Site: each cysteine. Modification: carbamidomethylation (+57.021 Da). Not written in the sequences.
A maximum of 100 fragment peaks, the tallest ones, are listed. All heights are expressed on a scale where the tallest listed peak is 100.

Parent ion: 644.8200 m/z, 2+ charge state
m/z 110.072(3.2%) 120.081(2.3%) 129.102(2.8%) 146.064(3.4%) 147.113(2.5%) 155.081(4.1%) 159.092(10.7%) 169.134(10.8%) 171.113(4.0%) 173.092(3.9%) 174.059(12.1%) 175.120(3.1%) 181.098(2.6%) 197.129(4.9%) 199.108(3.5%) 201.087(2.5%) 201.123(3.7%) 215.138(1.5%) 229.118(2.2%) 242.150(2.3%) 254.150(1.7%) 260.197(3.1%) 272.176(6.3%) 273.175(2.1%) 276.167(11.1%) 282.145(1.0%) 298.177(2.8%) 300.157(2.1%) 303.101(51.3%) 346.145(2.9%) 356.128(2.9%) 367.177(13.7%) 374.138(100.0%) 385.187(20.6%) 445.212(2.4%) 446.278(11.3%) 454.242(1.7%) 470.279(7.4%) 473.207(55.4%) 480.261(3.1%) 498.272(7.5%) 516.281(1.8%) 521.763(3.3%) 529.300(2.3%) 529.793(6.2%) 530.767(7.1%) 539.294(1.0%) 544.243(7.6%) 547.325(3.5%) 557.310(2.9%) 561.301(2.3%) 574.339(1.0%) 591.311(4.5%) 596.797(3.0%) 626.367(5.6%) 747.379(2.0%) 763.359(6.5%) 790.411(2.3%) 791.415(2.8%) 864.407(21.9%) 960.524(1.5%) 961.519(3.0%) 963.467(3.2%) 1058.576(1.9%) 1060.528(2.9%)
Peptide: LDPVTGDLSDTR
Estimated confidence: 90%
Mods: none | Chemical formula: C53H89N15O22 | Mass error: -4.0 ppm | Bonds covered: 7 of 11 | Protein: Splicing factor 3B subunit 3 (SF3B3, Q15393) | Position in protein: 679-690 | Protein's organism: Homo sapiens
Interpreted peaks: 864.41 [y8], 276.17 [y2], 530.77 [y10²⁺], 763.36 [y7], 591.31 [y5], 201.12 [a2], 521.76 [y10-H2O²⁺], 963.47 [y9], 175.12 [y1], 1060.53 [y10], 298.18 [a3], 229.12 [b2]

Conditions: Species of origin: Homo sapiens. Fragmentation by HCD.